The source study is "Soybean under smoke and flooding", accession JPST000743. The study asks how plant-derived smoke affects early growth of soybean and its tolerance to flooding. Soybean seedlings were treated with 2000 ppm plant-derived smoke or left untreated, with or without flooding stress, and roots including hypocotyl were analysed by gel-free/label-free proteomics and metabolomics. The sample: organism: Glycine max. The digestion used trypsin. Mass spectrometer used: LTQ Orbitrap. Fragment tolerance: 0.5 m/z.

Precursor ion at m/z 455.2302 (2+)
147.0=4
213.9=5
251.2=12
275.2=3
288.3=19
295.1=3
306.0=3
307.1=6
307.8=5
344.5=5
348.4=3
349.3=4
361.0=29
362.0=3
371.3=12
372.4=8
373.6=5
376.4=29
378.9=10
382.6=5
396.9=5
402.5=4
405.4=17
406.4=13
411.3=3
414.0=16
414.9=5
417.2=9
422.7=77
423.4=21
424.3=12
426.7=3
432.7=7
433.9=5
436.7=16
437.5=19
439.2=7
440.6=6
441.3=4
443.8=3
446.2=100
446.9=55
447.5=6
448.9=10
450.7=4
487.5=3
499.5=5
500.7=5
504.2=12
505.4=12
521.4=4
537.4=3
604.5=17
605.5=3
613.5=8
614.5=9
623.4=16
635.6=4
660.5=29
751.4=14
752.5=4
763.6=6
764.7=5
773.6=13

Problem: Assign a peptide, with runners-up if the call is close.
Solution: GTM(+15.99)VVMQK
Reliability: 99%
Alternative assignments: none

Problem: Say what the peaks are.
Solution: 275.2 y2, 604.5 y5, 751.4 y6, 376.4 y6²⁺, 405.4 b4, 504.2 b5, 635.6 b6, 763.6 b7, 288.3 b3-H2O, 446.2 p-H2O²⁺, 605.5 y5 isotope, 752.5 y6 isotope

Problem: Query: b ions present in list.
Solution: b4, b5, b6 and b7.

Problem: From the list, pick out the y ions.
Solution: y2, y5 and y6.

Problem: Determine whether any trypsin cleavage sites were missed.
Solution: It has none.

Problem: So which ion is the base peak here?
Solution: m/z 446.2, ion p-H2O²⁺, the whole peptide after loss of water.